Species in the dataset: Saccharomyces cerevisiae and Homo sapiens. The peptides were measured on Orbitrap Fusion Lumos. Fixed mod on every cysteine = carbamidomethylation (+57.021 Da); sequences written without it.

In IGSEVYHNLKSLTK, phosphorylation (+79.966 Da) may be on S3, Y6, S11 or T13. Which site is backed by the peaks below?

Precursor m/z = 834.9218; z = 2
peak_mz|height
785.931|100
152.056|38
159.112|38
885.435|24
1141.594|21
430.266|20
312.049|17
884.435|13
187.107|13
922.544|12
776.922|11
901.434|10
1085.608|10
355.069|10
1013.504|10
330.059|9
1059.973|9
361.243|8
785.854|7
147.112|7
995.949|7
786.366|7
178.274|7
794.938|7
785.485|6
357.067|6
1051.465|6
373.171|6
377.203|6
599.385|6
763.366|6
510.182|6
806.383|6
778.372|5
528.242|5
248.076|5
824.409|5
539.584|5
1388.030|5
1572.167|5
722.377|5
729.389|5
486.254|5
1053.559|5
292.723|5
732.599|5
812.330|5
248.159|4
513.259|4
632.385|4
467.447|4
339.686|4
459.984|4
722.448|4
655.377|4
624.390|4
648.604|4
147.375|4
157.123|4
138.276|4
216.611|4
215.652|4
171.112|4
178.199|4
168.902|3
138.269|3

The modification is on S11: IGSEVYHNLKS[+79.9663]LTK. Compatible with y2 at 248.159 and y3 at 361.243: S11. Not compatible: T13. What is seen for b7 at 786.366, b9 at 1013.504 and b10 at 1141.594 fits S11 and does not fit Y6. The signal assigned to b7 at 786.366, b9 at 1013.504 and b10 at 1141.594 is compatible with S11 and not with S3.

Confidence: high, 98%
Explained peaks: 147.112 y1; 171.112 b2; 248.159 y2; 361.243 y3; 373.171 internal GSEV; 430.266 y4-H3PO4; 486.254 b5; 528.242 y4; 729.389 y13-H3PO4^2; 778.372 y13^2; 785.485 y7-H3PO4; 785.931 p-H3PO4^2; 786.366 b7; 922.544 y8-H3PO4; 1013.504 b9; 1085.608 y9-H3PO4; 1141.594 b10